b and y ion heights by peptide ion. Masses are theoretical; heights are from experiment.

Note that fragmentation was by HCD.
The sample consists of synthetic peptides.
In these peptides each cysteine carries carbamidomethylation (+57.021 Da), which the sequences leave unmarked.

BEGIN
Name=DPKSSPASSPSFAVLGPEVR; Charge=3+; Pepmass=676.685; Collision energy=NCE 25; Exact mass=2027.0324
|m/z|RA|Ion|
|---|---|---|
|175.119|2|y(1)|
|250.645|2|y(4)²⁺|
|274.187|3|y(2)|
|335.698|2|y(6)²⁺|
|341.182|1|b(3)|
|385.232|2|y(7)²⁺|
|500.283|27|y(4)|
|515.246|4|b(5)|
|521.246|1|b(11)²⁺|
|557.304|100|y(5)|
|586.327|12|y(11)²⁺|
|594.780|6|b(12)²⁺|
|612.299|3|b(6)|
|629.843|1|y(12)²⁺|
|630.299|36|b(13)²⁺|
|670.388|48|y(6)|
|679.833|31|b(14)²⁺|
|683.336|4|b(7)|
|736.375|15|b(15)²⁺|
|764.886|5|b(16)²⁺|
|769.457|19|y(7)|
|770.368|4|b(8)|
|840.494|13|y(8)|
|857.400|13|b(9)|
|987.562|3|y(9)|
|1041.485|2|b(11)|
|1074.594|3|y(10)|
|1171.647|3|y(11)|
|1259.590|5|b(13)|
|1358.659|3|b(14)|
END

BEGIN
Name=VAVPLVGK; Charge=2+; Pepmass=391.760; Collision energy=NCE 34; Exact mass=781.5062
|m/z|RA|Ion|
|---|---|---|
|147.113|9|y(1)|
|171.113|74|b(2)|
|204.134|29|y(2)|
|257.173|19|y(5)²⁺|
|270.181|3|b(3)|
|303.203|58|y(3)|
|306.708|1|y(6)²⁺|
|367.234|8|b(4)|
|416.287|16|y(4)|
|480.318|3|b(5)|
|513.340|100|y(5)|
|612.408|21|y(6)|
|683.445|13|y(7)|
END

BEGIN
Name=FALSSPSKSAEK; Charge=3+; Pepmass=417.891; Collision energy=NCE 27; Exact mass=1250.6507
|m/z|RA|Ion|
|---|---|---|
|147.113|14|y(1)|
|219.113|48|b(2)|
|276.155|3|y(2)|
|332.197|2|b(3)|
|347.193|2|y(3)|
|373.706|56|y(7)²⁺|
|417.222|55|y(8)²⁺|
|434.225|14|y(4)|
|460.738|51|y(9)²⁺|
|517.280|100|y(10)²⁺|
|552.798|71|y(11)²⁺|
|562.320|5|y(5)|
|649.352|9|y(6)|
|746.404|45|y(7)|
|833.436|18|y(8)|
|920.468|30|y(9)|
END

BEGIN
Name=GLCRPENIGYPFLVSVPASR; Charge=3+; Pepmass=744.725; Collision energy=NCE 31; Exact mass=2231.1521
|m/z|RA|Ion|
|---|---|---|
|171.113|2|b(2)|
|175.119|6|y(1)|
|215.624|2|y(4)²⁺|
|262.151|4|y(2)|
|333.188|2|y(3)|
|358.208|34|y(7)²⁺|
|430.241|59|y(4)|
|470.737|3|b(8)²⁺|
|487.245|6|b(4)|
|499.248|9|b(9)²⁺|
|529.309|22|y(5)|
|536.811|14|y(10)²⁺|
|580.779|11|b(10)²⁺|
|584.297|1|b(5)|
|616.341|100|y(6)|
|618.343|6|y(11)²⁺|
|629.306|10|b(11)²⁺|
|702.840|5|b(12)²⁺|
|713.340|5|b(6)|
|715.410|84|y(7)|
|759.382|2|b(13)²⁺|
|827.383|12|b(7)|
|828.494|46|y(8)|
|940.467|6|b(8)|
|975.562|20|y(9)|
|997.488|35|b(9)|
|1031.531|2|y(18)²⁺|
|1072.615|52|y(10)|
|1160.552|64|b(10)|
|1235.678|2|y(11)|
|1292.700|2|y(12)|
|1404.673|6|b(12)|
|1517.757|2|b(13)|
END

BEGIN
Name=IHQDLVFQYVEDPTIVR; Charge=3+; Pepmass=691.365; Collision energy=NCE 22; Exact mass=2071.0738
|m/z|RA|Ion|
|---|---|---|
|175.119|7|y(1)|
|251.150|4|b(2)|
|274.187|10|y(2)|
|293.190|15|y(5)²⁺|
|350.703|3|y(6)²⁺|
|353.698|3|b(6)²⁺|
|379.209|2|b(3)|
|387.271|2|y(3)|
|415.224|3|y(7)²⁺|
|427.232|14|b(7)²⁺|
|464.759|16|y(8)²⁺|
|488.319|3|y(4)|
|491.261|46|b(8)²⁺|
|494.236|3|b(4)|
|546.290|17|y(9)²⁺|
|572.793|81|b(9)²⁺|
|585.372|68|y(5)|
|607.320|13|b(5)|
|610.320|10|y(10)²⁺|
|622.327|27|b(10)²⁺|
|683.854|10|y(11)²⁺|
|686.848|11|b(11)²⁺|
|700.399|50|y(6)|
|706.388|65|b(6)|
|744.362|6|b(12)²⁺|
|829.441|100|y(7)|
|853.457|19|b(7)|
|928.510|40|y(8)|
|981.515|37|b(8)|
|1091.573|29|y(9)|
|1144.579|24|b(9)|
|1219.632|3|y(10)|
|1243.647|3|b(10)|
|1487.717|1|b(12)|
END

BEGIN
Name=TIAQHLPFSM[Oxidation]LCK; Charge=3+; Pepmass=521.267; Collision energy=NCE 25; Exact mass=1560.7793
|m/z|RA|Ion|
|---|---|---|
|215.139|14|b(2)|
|307.143|1|y(2)|
|332.692|2|b(6)²⁺|
|449.712|10|y(7)²⁺|
|551.294|5|b(5)|
|574.783|12|y(9)²⁺|
|638.812|3|y(10)²⁺|
|654.295|4|y(5)|
|664.378|4|b(6)|
|674.331|100|y(11)²⁺|
|730.873|7|y(12)²⁺|
|801.363|2|y(6)|
|898.416|28|y(7)|
|1011.500|5|y(8)|
|1148.559|2|y(9)|
END